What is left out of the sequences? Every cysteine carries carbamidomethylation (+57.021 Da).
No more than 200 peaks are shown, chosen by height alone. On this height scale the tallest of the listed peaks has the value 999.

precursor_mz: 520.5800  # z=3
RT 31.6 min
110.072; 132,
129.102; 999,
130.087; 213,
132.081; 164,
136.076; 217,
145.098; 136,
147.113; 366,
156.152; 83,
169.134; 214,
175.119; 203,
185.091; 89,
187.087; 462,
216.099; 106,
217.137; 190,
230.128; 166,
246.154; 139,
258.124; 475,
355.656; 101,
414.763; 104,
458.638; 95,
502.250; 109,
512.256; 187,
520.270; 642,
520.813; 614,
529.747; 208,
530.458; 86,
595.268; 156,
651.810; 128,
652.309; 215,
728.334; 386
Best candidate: AWLMSDKTDHEAR (0.99)
Mods: none
Formula: C66H102N20O22S
Monoisotopic mass: 1558.7198 Da
Precursor mass error: -1.1 ppm
Intensity explained: 31%
Bonds covered: 7 of 12
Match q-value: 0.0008
Organism: Homo sapiens
Peak annotations:
  110.072 H immonium
  175.119 y1
  230.128 a2
  246.154 y2
  258.124 b2
  502.250 b4
  512.256 y4
  529.747 y9++
  595.268 y10++
  651.810 y11++
  728.334 y6

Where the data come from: Species of origin: Homo sapiens. Conditions of this sample: run type: fraction series; material: kidney cortex biopsy, pooled; fraction: gel slice 10. Digestion protease: trypsin. The measurements were made on Q Exactive HF.